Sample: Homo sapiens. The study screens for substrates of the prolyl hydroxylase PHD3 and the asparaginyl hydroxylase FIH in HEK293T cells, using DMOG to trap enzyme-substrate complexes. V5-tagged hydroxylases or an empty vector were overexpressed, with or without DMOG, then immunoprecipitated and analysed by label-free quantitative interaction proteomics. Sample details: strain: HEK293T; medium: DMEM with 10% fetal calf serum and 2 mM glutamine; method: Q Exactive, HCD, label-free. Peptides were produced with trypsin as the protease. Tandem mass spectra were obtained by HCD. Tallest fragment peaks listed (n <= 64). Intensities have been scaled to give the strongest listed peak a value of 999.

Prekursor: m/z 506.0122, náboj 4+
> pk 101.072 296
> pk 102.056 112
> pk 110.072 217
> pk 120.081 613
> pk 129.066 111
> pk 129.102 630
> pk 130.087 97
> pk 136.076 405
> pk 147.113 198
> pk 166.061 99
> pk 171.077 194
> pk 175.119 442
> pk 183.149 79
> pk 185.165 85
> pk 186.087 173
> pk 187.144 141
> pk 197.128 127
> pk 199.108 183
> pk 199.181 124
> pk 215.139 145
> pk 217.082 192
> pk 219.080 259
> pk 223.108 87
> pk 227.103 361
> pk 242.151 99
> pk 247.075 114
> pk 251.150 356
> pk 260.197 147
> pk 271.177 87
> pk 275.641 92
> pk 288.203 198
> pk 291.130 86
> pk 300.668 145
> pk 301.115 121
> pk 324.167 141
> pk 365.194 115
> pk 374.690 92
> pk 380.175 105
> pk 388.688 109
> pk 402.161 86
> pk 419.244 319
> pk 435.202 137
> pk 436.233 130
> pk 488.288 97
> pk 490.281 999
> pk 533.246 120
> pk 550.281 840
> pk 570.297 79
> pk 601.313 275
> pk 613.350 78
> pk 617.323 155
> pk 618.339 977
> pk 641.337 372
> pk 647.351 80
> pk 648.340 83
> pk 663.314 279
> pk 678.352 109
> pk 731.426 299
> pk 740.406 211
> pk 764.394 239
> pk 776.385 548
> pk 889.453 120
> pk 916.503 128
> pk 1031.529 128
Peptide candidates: {"IHNANPELTDGQIQAMLR": "99%"}
Modified residues: none; Formula: C85H141N27O28S; Error: +1.8 ppm; Source protein: Acetyl-CoA carboxylase 1 (ACACA, Q13085); Observed mass: 2020.020 Da; Order not fixed by the main ion series: I1-H2, G11-Q12
Annotated peaks: 175.12 y1, 288.20 y2, 419.24 y3, 490.28 y4, 618.34 y5, 731.43 y6, 916.50 y8, 1031.53 y9, 251.15 b2, 365.19 b3, 436.23 b4, 275.64 b5 2+, 324.17 b6 2+, 388.69 b7 2+, 889.45 b8, 271.18 y2-NH3, 601.31 y5-NH3, 533.25 b5-NH3, 380.18 b7-NH3 2+, 186.09 internal NA, 187.14 internal LT-CO, 197.13 internal LT-H2O, 199.11 internal PE-CO, 215.14 internal LT, 217.08 internal TD, 227.10 internal PE, 242.15 internal QI, 301.12 internal DGQ, 402.16 internal TDGQ, 101.07 Q immonium, 102.06 E immonium, 110.07 H immonium